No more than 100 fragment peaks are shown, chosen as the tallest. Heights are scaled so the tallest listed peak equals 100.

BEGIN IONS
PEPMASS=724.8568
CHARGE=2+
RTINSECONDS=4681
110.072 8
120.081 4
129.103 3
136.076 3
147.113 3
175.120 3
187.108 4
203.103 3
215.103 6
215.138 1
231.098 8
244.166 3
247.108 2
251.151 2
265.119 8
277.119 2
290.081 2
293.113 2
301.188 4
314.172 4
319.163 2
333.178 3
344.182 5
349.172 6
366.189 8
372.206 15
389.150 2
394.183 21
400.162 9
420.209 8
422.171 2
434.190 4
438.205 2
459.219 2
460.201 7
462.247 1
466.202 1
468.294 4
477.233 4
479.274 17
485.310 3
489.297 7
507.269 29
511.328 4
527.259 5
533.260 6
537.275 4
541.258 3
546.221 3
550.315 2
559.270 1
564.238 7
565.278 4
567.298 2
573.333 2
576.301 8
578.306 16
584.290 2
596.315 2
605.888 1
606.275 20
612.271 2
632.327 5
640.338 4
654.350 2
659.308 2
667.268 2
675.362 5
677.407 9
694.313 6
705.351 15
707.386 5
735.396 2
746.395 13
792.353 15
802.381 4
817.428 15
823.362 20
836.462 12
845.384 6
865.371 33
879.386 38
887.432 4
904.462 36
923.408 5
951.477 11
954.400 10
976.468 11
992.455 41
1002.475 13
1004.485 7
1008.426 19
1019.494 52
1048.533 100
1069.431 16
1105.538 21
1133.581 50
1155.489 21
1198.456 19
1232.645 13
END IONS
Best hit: TELLSSADVVDGDK
Match confidence: high
Molecular formula: C60H101N15O26; Monoisotopic mass: 1447.7042 Da; Precursor mass error: -3.6 ppm; Matched intensity: 10%; From protein: Prolyl endopeptidase (BN1205_033470, B9QH13); Protein positions: 443-456; Protein's organism: Toxoplasma gondii; Order not shown by the fragments: T1-E2, S5-D8, G12-D13
Fragment matches: 992.46 y10; 1105.54 y11; 231.10 b2; 533.26 y5; 344.18 b3; 632.33 y6; 434.19 y4; 129.10 y1-H2O; 203.10 a2; 147.11 y1; 319.16 y3
Probably co-isolated: DVVLDSAAADKWR [z=2] - 175.12 y1; 215.10 b2; 314.17 b3; 489.30 y3; 675.36 y5; 746.40 y6; 817.43 y7; 904.46 y8; 1019.49 y9

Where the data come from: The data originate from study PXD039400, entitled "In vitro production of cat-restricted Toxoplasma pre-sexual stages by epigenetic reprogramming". Species listed for the study: Homo sapiens and Toxoplasma gondii RH. Recorded for this sample: strain: RH AP2XII-1 mAID / AP2XI-2 mAID; material: infected human foreskin fibroblast cells; genotype: AP2XII-1 and AP2XI-2 conditional double knockdown (auxin-inducible degron); treatment: indole-3-acetic acid (AP2 depletion); time: 48 h; medium: DMEM with 10% fetal bovine serum. Proteins were subjected to digestion with trypsin. Instrument for these spectra: Q Exactive HF.